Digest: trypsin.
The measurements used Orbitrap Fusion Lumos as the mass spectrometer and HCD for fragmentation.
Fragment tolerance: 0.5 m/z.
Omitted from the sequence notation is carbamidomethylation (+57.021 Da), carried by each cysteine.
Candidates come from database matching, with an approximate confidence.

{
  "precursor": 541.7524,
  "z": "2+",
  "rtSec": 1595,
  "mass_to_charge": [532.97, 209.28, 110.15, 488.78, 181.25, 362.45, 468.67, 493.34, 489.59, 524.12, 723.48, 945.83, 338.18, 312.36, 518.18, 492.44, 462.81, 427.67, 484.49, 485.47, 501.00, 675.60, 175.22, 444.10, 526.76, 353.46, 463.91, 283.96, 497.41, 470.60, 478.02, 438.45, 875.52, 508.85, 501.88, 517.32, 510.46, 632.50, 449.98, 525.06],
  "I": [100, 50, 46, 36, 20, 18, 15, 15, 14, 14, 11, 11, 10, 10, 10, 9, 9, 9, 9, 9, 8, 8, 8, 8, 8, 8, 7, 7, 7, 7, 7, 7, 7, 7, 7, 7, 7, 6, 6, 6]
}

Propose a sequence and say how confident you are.
HAGSDNATGPR (firm, 99%)

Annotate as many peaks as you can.
175.22	y1+
945.83	y10+
209.28	b2+
353.46	b4+
312.36	y3-NH3+
484.49	y5-NH3+
181.25	a2+
532.97	prec-H2O++

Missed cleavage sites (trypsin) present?
No missed sites.

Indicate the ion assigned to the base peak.
Peak m/z 532.97 -> prec-H2O++: the whole peptide after loss of water.

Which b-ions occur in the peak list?
b2 and b4.